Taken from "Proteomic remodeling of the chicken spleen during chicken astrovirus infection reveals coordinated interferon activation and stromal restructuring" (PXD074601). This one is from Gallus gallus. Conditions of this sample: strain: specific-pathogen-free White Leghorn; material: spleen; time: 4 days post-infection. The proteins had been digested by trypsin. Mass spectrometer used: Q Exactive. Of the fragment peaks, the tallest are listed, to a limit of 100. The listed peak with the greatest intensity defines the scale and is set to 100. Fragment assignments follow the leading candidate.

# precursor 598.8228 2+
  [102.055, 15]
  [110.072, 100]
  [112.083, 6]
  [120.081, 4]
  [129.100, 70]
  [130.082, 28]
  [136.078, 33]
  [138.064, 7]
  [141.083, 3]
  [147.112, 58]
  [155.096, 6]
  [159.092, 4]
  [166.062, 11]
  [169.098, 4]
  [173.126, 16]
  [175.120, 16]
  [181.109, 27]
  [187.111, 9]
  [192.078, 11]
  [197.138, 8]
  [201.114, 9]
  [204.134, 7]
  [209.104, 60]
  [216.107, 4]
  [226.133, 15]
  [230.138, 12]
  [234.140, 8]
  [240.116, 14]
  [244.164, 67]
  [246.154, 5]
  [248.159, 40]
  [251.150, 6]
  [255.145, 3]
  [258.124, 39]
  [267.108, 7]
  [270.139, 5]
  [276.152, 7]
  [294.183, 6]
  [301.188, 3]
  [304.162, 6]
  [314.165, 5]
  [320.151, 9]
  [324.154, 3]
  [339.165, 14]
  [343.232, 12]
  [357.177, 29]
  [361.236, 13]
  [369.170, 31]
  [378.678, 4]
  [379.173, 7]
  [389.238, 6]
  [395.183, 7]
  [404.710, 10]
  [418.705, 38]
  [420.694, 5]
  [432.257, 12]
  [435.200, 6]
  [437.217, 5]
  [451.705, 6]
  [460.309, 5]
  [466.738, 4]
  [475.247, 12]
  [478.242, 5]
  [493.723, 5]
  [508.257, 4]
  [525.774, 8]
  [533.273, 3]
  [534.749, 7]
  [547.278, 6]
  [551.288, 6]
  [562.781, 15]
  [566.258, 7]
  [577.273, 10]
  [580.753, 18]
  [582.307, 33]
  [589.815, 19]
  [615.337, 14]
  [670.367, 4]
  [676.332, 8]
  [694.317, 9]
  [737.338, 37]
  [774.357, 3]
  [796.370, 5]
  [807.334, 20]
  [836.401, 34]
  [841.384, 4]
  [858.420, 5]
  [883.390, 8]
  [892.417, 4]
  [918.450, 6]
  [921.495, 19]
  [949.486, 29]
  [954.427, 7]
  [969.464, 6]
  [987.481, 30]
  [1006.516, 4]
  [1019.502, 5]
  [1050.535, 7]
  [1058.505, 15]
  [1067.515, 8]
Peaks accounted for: immonium E = 102.055; immonium H = 110.072; y1 = 147.112; y2 = 248.159; y3-H2O = 343.232; b7²⁺ = 369.170; b8²⁺ = 418.705; y4 = 460.309; b9-NH3²⁺ = 466.738; b9²⁺ = 475.247; b10²⁺ = 525.774; parent-H2O²⁺ = 589.815; b7 = 737.338; b8 = 836.401; a9 = 921.495; b9 = 949.486; b10 = 1050.535
Ranked matches:
1. HRDGAAEVLTK (90%)
Chemical formula: C50H85N17O17
Error: +0.1 ppm
Matched intensity: 32%
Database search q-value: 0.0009
Protein match: E3 ubiquitin-protein ligase (DTX3L, A0A8V0ZF21)